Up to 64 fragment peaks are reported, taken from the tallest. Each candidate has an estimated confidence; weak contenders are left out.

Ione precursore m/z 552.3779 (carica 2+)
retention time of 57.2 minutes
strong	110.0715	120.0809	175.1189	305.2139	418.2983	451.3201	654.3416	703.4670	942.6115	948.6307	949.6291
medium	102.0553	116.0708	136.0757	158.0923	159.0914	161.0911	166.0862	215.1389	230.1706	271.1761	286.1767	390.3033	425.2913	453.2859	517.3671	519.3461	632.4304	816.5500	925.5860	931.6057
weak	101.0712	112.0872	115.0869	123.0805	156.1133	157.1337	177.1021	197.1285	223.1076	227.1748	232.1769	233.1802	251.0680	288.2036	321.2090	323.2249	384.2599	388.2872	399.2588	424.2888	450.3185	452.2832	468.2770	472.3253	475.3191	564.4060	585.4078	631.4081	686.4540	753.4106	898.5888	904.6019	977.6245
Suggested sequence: [TMTpro]-LTIAILR
Conf.: low
Other contenders: [TMTpro]-LTLALLR (low)
These differ only by I and L, which have the same mass.
Matched peaks for the first candidate: 175.1189 = y1+, 288.2036 = y2+, 472.3253 = y4+, 585.4078 = y5+, 686.4540 = y6+, 418.2983 = b1+, 519.3461 = b2+, 632.4304 = b3+, 703.4670 = b4+, 816.5500 = b5+, 158.0923 = y1-NH3+, 271.1761 = y2-NH3+, 384.2599 = y3-NH3+, 390.3033 = a1+, 286.1767 = internal TIA, 399.2588 = internal TIAI, 112.0872 = imm(R-NH3), 305.2139 = tag ion

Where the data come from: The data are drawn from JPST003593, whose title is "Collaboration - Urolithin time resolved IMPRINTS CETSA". Species of origin: Homo sapiens. Experimental condition: strain: HEK293; material: cells; fraction: 2. Protein digestion was performed with trypsin. Data were collected with HCD fragmentation on Q Exactive.